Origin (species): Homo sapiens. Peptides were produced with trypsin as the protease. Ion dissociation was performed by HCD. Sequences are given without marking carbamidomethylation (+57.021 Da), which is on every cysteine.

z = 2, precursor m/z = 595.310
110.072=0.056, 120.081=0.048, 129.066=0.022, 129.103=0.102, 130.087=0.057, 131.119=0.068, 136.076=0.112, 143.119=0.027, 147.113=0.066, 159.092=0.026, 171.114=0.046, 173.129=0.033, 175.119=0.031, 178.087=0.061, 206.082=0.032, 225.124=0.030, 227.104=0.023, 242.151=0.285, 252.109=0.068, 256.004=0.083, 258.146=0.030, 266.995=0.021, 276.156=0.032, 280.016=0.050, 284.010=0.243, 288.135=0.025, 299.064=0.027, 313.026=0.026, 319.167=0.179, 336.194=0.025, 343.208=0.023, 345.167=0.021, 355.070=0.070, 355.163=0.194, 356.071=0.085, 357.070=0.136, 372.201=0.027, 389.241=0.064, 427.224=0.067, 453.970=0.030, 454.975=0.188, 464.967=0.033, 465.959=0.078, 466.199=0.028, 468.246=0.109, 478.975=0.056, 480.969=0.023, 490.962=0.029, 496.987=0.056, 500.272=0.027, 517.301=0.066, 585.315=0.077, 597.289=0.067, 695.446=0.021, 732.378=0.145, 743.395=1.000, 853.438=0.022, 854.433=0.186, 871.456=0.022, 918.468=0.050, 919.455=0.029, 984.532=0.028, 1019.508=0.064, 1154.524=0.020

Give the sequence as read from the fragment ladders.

Precursor record: m/z 595.310 | charge 2+ | neutral mass 1188.605 Da.

The y-ion series, read from the C-terminus, with a start of 19.018 (water plus a proton):
y1 147.113: +128.095 = K
y2 276.156: +129.043 = E
y3 389.241: +113.085 = L/I
y4 517.301: +128.060 = Q
y6 743.395: +226.094 = a gap (could be E + P, in either order)
y7 871.456: +128.061 = Q
y8 984.532: +113.076 = L/I
What is left from the last y ion to MH+: 205.08 = Y with the terminal +42.01

b ions: N-terminus first, starting mass one proton (1.007):
b1 206.082: +205.075 = Y with the terminal +42.01
b2 319.167: +113.085 = L/I

Together the steps give (ac)-YLQ[226.094]QLEK, with each open stretch written as its mass. I and L are not distinguished.

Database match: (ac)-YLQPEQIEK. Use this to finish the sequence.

The gap of 226.094 is PE, calculated 226.095.
The whole peptide comes to 1188.603 Da, against 1188.605 measured.

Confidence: near certain, 99%
Matched peaks:
147.113 → y1
276.156 → y2
389.241 → y3
517.301 → y4
743.395 → y6
372.201 → y6++
871.456 → y7
984.532 → y8
206.082 → b1
319.167 → b2
129.103 → y1-H2O
130.087 → y1-NH3
258.146 → y2-H2O
500.272 → y4-NH3
853.438 → y7-H2O
854.433 → y7-NH3
427.224 → y7-H2O++
178.087 → a1
227.104 → int(PE)
242.151 → int(LQ)
355.163 → int(QPE)
468.246 → int(LQPE)
597.289 → int(PEQIE)
136.076 → imm. Y